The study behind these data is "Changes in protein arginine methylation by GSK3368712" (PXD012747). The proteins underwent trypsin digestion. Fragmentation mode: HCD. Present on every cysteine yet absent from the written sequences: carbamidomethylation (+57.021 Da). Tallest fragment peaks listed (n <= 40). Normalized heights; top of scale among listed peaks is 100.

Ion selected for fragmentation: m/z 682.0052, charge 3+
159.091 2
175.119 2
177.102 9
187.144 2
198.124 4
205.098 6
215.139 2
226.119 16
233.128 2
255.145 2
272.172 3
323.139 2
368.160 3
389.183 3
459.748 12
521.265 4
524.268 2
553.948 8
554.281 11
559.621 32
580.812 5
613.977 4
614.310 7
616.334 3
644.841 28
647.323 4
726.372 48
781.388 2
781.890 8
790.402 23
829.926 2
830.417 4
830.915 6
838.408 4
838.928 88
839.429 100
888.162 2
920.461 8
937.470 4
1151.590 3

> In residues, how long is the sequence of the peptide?
Peptide length = 18 residues.

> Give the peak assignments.
175.12 (y1+), 177.10 (a2+), 198.12 (PQ-CO internal), 205.10 (b2+), 226.12 (PQ internal), 255.15 (y2-NH3+), 272.17 (y2+), 368.16 (b3+), 389.18 (YPQ internal), 459.75 (y8++), 524.27 (y9++), 559.62 (y15+++), 580.81 (y10++), 613.98 (y16+++), 614.31 (y16+++ M+1), 616.33 (y11++), 644.84 (y12++), 647.32 (y6+), 726.37 (y13++), 781.89 (y14-NH3++), 790.40 (y14++), 829.93 (y15-H2O++), 830.42 (y15-NH3++), 830.92 (y15-NH3++ M+1), 838.93 (y15++), 839.43 (y15++ M+1), 920.46 (y16++)

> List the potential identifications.
* GFYPQYGALETR[Methyl]GGFNPR - 99%